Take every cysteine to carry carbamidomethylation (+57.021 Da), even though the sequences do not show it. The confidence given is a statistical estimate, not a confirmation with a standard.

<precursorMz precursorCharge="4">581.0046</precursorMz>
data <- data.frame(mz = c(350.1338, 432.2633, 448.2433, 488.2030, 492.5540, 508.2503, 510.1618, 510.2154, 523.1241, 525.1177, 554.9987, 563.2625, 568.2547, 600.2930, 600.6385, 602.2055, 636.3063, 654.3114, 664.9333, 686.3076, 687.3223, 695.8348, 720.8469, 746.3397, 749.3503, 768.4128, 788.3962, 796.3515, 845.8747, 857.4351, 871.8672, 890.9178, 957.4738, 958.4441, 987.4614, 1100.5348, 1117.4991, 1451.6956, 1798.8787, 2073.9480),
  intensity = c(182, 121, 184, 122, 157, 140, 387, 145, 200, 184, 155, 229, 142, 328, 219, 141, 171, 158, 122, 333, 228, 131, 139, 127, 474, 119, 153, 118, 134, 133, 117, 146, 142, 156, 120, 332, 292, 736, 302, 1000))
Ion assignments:
ion	m/z
y4	448.2433
y5	563.2625
y6	749.3503
y8	987.4614
y9	1100.5348
y12	1451.6956
y15	1798.8787
y15³⁺	600.2930
y16²⁺	957.4738
y17	2073.9480
y18²⁺	1117.4991
b4	523.1241
DYA internal	350.1338
Interpretation: SCCDYALHVDITHWN[Deamidated]DSVK - near certain
PTMs: deamidation on N15
Molecular formula: C99H145N27O34S2
Explained intensity: 51%
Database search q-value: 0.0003
Source protein: Dihydropyrimidinase-related protein 3 (DPYSL3, Q14195)
Organism: Homo sapiens
Order not fixed by the main ion series: Y5-L7, H8-D10, T12-H13, D16-K19

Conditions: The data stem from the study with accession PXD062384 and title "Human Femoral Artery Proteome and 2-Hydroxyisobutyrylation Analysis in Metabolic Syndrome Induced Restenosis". The material is from Homo sapiens. Cleaved with trypsin. Spectra were acquired on timsTOF Pro. These are deconvoluted peaks, so an ion of higher charge, the precursor included, can appear at its 1+ m/z.